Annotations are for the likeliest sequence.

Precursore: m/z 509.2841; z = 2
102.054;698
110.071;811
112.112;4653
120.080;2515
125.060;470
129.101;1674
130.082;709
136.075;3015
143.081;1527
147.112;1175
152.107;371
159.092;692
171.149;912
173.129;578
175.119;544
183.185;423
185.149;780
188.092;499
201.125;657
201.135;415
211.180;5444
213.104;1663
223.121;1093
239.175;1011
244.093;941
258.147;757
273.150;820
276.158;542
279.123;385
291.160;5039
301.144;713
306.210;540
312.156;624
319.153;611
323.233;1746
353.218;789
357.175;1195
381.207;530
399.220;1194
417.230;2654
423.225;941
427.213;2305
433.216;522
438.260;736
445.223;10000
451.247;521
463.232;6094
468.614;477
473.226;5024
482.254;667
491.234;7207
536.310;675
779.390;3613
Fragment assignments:
a2	211.180
y6	779.390
imm F	120.080
y1-H2O	129.101
int(LNE)	357.175
y1	147.112
b2	239.175
y3	423.225
b3	353.218
y2-H2O	258.147
imm E	102.054
y4	536.310
b4	482.254
y2	276.158
Sequence: [Delta:H(2)C(2)]-VLNELFEK, 0.70
Measured neutral mass: 1016.554 Da

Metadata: Enzyme used for proteolysis: trypsin.